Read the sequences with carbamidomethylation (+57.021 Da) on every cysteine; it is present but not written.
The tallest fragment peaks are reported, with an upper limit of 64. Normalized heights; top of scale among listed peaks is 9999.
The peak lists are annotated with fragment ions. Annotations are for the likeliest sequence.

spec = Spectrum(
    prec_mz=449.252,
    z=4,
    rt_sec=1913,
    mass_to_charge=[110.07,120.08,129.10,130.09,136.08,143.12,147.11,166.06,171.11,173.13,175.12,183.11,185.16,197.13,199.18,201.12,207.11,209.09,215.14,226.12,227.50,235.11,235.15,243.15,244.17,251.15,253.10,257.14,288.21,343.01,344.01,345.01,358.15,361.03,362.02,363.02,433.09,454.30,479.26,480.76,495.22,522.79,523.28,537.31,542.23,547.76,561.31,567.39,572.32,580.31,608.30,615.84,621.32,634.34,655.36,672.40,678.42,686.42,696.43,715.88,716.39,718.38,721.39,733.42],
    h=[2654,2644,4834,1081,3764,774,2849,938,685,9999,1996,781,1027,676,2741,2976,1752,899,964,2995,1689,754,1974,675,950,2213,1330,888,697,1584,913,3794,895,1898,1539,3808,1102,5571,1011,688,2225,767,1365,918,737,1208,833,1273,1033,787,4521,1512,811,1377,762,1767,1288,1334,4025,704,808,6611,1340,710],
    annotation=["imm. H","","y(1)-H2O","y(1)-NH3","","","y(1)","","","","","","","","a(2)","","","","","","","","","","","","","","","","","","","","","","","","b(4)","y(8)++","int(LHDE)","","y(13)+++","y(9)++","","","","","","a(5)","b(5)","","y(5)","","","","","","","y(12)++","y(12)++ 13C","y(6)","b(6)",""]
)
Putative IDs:
1. ILHDEILNKPMETLK (0.99)
Mods: none; Molecular formula: C80H136N20O24S; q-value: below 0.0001; Protein: UDP-N-acetylglucosamine transporter (SLC35A3, Q6YC49); Residues the ladder does not order: N8-K9, M11-L14

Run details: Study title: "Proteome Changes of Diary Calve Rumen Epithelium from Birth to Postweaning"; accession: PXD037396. Organism of origin: Bos taurus. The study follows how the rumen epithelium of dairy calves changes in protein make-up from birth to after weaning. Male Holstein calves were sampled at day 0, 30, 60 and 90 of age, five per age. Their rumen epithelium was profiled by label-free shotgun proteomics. Rumen epithelium ground in liquid nitrogen, lysed in urea buffer, reduced, alkylated, acetone precipitated, trypsin digested and C18 desalted. Label-free nanoLC-MS/MS on a C18 column with a Q Exactive HF, data-dependent top-40 HCD. Sample details: strain: Holstein; material: rumen epithelium. The enzyme used for digestion was trypsin. The mass spectrometer used was Q Exactive HF, with HCD as the fragmentation method.